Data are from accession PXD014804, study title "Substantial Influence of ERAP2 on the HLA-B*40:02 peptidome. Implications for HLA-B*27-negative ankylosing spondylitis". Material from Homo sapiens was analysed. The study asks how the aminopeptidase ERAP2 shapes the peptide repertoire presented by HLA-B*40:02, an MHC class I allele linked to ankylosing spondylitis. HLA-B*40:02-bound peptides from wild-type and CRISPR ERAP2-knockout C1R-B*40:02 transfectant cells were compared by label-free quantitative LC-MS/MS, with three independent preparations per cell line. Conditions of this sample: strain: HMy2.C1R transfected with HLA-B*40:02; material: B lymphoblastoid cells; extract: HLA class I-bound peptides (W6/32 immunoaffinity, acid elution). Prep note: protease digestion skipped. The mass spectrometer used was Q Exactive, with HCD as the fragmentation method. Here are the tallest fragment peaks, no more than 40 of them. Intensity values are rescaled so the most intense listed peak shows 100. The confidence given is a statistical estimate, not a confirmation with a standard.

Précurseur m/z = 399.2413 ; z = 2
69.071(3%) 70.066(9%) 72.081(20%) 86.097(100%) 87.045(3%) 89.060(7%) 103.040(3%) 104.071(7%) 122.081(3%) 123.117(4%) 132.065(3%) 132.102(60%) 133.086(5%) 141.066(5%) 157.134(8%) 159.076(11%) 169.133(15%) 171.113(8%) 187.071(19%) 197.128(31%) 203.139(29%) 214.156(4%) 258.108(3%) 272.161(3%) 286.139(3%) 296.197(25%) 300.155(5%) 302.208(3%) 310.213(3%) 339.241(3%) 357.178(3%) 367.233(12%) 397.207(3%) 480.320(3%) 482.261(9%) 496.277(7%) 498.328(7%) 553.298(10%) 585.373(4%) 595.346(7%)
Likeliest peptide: GEIPVVAI
Conf.: firm, 99%
Matched intensity: 81%
Backbone bonds with an ion: 6 of 7
Source protein: Protein disulfide-isomerase A3 (PDIA3, P30101)
Position in protein: 321-328
Organism: Homo sapiens
Order not fixed by the main ion series: G1-E2
Assignments:
70.066: imm(P)
72.081: imm(V)
86.097: imm(L/I)
132.102: y1
159.076: a2
169.133: internal PV-28
171.113: internal VA
187.071: b2
197.128: internal PV
203.139: y2
272.161: a3
296.197: internal PVV
300.155: b3
302.208: y3
310.213: internal IPV
367.233: internal PVVA
397.207: b4
496.277: b5
498.328: y5
595.346: b6